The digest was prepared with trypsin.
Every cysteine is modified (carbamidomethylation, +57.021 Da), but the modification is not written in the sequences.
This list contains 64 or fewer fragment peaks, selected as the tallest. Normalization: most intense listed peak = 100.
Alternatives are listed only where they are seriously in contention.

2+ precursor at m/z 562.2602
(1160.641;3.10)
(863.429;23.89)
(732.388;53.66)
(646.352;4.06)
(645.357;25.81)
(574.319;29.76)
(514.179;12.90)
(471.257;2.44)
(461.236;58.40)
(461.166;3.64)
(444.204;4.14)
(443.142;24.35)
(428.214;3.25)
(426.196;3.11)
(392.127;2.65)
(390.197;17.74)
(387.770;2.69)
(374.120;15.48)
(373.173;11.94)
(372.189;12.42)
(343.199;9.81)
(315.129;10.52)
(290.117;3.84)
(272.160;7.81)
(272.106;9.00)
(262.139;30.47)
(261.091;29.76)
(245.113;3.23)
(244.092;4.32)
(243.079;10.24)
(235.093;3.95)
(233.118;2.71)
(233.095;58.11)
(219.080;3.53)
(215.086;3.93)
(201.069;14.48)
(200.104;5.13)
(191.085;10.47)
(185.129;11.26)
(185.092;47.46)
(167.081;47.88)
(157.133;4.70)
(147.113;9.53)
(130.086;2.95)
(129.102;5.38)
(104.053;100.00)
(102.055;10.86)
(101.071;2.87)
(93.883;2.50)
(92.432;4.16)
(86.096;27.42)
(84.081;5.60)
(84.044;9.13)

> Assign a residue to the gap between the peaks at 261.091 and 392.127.
The match is methionine (M): gap 131.036, residue mass 131.040.

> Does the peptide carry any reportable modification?
No, none to report.

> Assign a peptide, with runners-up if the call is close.
1. EMMSAIAQDK: 99%

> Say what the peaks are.
84.04: imm E-H2O, 84.08: imm K-NH3, 86.10: imm L/I, 101.07: imm Q, 102.06: a1, 104.05: imm M, 129.10: y1-H2O, 130.09: y1-NH3, 147.11: y1, 157.13: internal AI-CO, 185.13: internal AI, 191.09: internal MS-CO, 200.10: internal AQ, 201.07: internal MS-H2O, 219.08: internal MS, 233.10: a2, 243.08: b2-H2O, 244.09: internal QD, 245.11: y2-NH3, 261.09: b2, 262.14: y2, 272.11: internal MSA-H2O, 272.16: internal SAI, 290.12: internal MSA, 315.13: internal AQD, 343.20: internal SAIA, 372.19: y3-H2O, 373.17: y3-NH3, 374.12: b3-H2O, 390.20: y3, 392.13: b3, 428.21: internal IAQD, 444.20: y4-NH3, 461.24: y4, 574.32: y5, 645.36: y6, 732.39: y7, 863.43: y8

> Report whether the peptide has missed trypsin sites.
None were missed.

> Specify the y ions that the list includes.
y1, y2, y3, y4, y5, y6, y7 and y8.